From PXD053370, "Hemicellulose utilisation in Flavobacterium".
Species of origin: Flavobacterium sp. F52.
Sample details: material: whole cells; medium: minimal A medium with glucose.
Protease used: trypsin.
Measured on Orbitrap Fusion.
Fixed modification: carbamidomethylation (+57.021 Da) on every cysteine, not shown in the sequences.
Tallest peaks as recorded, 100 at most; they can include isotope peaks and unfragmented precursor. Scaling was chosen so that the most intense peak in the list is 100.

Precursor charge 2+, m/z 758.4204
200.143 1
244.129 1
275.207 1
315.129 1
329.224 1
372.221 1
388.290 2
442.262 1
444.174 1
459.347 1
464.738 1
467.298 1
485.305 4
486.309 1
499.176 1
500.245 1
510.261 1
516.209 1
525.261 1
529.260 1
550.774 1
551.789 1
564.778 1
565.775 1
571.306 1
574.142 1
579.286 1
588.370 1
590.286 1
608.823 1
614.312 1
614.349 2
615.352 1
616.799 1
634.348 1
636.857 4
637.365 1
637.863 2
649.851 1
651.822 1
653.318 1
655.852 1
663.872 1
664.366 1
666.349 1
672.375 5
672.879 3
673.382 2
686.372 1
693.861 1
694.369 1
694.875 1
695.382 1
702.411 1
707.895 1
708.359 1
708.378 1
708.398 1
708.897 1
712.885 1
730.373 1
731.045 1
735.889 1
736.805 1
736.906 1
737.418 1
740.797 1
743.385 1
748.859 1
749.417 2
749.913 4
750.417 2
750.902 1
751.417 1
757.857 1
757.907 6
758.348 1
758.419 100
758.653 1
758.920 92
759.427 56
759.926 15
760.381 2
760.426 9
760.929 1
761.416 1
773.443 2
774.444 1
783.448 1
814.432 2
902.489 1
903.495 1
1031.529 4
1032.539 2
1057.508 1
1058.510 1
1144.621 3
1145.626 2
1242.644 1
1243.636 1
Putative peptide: TAAKIEEANEALKK
Reliability: secure
Modified residues: none | Elemental formula: C65H114N18O23 | Theoretical neutral mass: 1514.8304 Da | Precursor mass error: -2.8 ppm | Intensity explained: 88% | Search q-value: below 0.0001 | Observed mass: 1514.826 Da
Fragment assignments: 244.13 (b3), 275.21 (y2), 315.13 (int EAN), 372.22 (b4), 388.29 (y3), 442.26 (int AKIE), 464.74 (b9²⁺), 467.30 (b5-H2O), 485.31 (b5), 486.31 (b5 iso1), 529.26 (b10²⁺), 564.78 (b11²⁺), 588.37 (y5), 614.35 (b6), 615.35 (b6 iso1), 636.86 (y11²⁺), 637.37 (y11²⁺ iso1), 663.87 (y12-NH3²⁺), 672.38 (y12²⁺), 672.88 (y12²⁺ iso1), 673.38 (y12²⁺ iso2), 702.41 (y6), 707.90 (y13²⁺), 708.40 (y13²⁺ iso1), 708.90 (y13²⁺ iso2), 743.39 (b7), 749.42 (p-H2O²⁺), 749.91 (p-NH3²⁺), 750.42 (p-NH3²⁺ iso1), 758.42 (p²⁺), 758.92 (p²⁺ iso1), 759.43 (p²⁺ iso2), 759.93 (p²⁺ iso3), 773.44 (y7), 774.44 (y7 iso1), 814.43 (b8), 902.49 (y8), 903.50 (y8 iso1), 1031.53 (y9), 1032.54 (y9 iso1), 1057.51 (b10), 1144.62 (y10), 1145.63 (y10 iso1)